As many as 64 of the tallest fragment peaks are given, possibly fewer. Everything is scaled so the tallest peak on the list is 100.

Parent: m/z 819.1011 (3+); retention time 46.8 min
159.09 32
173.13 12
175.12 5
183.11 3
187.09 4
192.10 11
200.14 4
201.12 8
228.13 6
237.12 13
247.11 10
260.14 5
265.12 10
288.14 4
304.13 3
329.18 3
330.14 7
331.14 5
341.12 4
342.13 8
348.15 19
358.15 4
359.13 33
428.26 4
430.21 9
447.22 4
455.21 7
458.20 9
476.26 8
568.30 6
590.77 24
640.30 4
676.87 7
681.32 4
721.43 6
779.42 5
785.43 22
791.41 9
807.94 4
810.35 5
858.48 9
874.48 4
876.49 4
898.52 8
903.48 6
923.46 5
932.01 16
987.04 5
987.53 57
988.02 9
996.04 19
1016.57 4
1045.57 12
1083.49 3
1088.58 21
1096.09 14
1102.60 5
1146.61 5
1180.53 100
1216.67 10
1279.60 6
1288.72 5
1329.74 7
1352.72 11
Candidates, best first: {"YTTVQFTGEVLKTPVSLDMLGR": 0.99}
Elemental formula: C110H179N27O34S
Calculated mass: 2454.2828 Da
Precursor mass error: -0.6 ppm
Cleavages seen: 14 of 21
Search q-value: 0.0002
Neutral mass: 2454.281 Da
Order taken from the database: G8-V10, P14-V15, S16-D18, M19-G21
Identified fragments: 175.12 (y1) | 476.26 (y4) | 791.41 (y7) | 987.53 (y9) | 1088.58 (y10) | 1216.67 (y11) | 1329.74 (y12) | 807.94 (y15++) | 858.48 (y16++) | 932.01 (y17++) | 996.04 (y18++) | 1045.57 (y19++) | 1096.09 (y20++) | 1146.61 (y21++) | 265.12 (b2) | 247.11 (b2-H2O) | 348.15 (b3-H2O) | 447.22 (b4-H2O) | 237.12 (a2) | 329.18 (internal-TVQ)

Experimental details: The sample analysed here came from Nicotiana benthamiana. Conditions of this sample: material: leaf; treatment: AZD-8055 (TOR inhibitor); dose: 10 µM. The protease used was trypsin. How were the spectra acquired? On Q Exactive, using HCD.